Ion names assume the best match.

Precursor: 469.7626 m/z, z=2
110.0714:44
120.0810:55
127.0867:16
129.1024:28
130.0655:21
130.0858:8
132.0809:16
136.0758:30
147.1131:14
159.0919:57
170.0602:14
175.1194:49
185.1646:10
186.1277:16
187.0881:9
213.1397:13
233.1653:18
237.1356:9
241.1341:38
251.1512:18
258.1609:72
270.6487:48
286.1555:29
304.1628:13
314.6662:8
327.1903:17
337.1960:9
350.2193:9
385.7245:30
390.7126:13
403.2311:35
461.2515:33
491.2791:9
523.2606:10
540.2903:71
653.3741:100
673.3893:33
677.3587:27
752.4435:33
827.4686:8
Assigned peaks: [(175.1194, "y1 +R"), (304.1628, "y2 +E"), (403.2311, "y3 +V"), (540.2903, "y4 +H"), (270.6487, "y4^2"), (653.3741, "y5 +I"), (327.1903, "y5^2"), (752.4435, "y6 +V"), (286.1555, "b2 +WV"), (523.2606, "y4-NH3"), (258.1609, "a2"), (461.2515, "precursor-NH3^2"), (237.1356, "int. HV"), (251.1512, "int. IH"), (350.2193, "int. VIH"), (110.0714, "immonium H"), (159.0919, "immonium W")]
Candidates:
1. WVIHVER (prob. 99%)
Intensity explained: 59% | Cleavages seen: 6 of 6 | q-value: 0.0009

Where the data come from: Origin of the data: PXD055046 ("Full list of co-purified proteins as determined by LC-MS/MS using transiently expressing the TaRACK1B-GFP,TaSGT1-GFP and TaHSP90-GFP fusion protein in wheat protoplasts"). The sample was obtained from Triticum aestivum. Experimental condition: material: protoplasts; genotype: transient expression of TaSGT1-GFP; treatment: bait TaSGT1-GFP; time: 16 h after transfection; extract: immunoprecipitation eluate. The digestion used trypsin. Spectra were acquired by HCD fragmentation.